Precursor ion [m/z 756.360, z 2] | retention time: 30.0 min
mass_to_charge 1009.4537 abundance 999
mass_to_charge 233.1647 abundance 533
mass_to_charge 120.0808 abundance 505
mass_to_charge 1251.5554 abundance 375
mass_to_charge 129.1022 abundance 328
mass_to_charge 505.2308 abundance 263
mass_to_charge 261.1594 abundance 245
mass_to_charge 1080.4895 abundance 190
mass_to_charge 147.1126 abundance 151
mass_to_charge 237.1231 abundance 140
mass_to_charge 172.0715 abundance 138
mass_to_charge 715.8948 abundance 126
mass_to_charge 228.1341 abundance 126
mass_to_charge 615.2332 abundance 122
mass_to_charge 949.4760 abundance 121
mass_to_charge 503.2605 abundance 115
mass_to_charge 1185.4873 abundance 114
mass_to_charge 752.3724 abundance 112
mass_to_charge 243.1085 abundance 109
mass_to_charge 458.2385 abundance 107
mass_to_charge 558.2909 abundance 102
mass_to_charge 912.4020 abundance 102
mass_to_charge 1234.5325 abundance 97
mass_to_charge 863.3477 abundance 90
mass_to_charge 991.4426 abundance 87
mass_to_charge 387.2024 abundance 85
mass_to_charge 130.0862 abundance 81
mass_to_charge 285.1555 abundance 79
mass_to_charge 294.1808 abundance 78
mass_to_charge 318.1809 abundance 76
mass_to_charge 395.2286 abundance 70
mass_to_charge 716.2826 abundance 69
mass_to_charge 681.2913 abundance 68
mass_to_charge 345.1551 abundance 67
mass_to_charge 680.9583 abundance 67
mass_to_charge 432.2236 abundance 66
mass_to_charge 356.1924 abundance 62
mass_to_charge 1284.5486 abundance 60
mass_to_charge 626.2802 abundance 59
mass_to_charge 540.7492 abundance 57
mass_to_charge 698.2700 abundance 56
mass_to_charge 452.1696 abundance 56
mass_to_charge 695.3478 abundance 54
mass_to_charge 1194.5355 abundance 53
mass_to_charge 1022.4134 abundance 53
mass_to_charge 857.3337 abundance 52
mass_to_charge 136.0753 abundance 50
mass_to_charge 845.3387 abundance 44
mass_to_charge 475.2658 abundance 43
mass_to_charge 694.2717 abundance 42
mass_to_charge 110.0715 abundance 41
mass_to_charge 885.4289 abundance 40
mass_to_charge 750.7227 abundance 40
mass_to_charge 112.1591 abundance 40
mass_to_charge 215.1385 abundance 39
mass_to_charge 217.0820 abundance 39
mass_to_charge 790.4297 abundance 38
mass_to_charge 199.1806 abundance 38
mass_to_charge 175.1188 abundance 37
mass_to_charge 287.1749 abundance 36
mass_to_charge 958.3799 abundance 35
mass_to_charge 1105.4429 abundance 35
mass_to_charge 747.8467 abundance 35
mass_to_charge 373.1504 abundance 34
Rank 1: FLGNAPC(+57.02)GHYTFK
Conf.: 99%
PTMs: carbamidomethylation on C7; Chemical formula: C70H98N18O18S; Explained intensity: 75%; Backbone bonds with an ion: 11 of 12; Protein: Large ribosomal subunit protein mL46 (MRPL46, Q9H2W6)
Assignments: 110.07 imm. H | 120.08 imm. F | 129.10 y1-H2O | 130.09 y1-NH3 | 136.08 imm. Y | 147.11 y1 | 172.07 internal GN | 233.16 a2 | 243.11 internal GNA | 261.16 b2 | 285.16 internal LGN | 294.18 y2 | 318.18 b3 | 356.19 internal LGNA | 395.23 y3 | 432.22 b4 | 452.17 internal PC(+57.02)GH | 475.27 a5 | 503.26 b5 | 505.23 y8^2 | 540.75 y9^2 | 558.29 y4 | 615.23 internal PC(+57.02)GHY | 626.28 y11^2 | 695.35 y5 | 716.28 internal PC(+57.02)GHYT | 747.85 parent-NH3^2 | 752.37 y6 | 912.40 y7 | 991.44 y8-H2O | 1009.45 y8 | 1080.49 y9 | 1194.54 y10 | 1234.53 y11-NH3 | 1251.56 y11

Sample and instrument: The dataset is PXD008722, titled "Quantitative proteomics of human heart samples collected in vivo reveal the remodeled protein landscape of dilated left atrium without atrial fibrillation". Taxon: Homo sapiens. Recorded for this sample: material: right atrium biopsy; clinical group: mitral valve regurgitation; fraction: 5. Digestion: trypsin. Instrument: Q Exactive, HCD.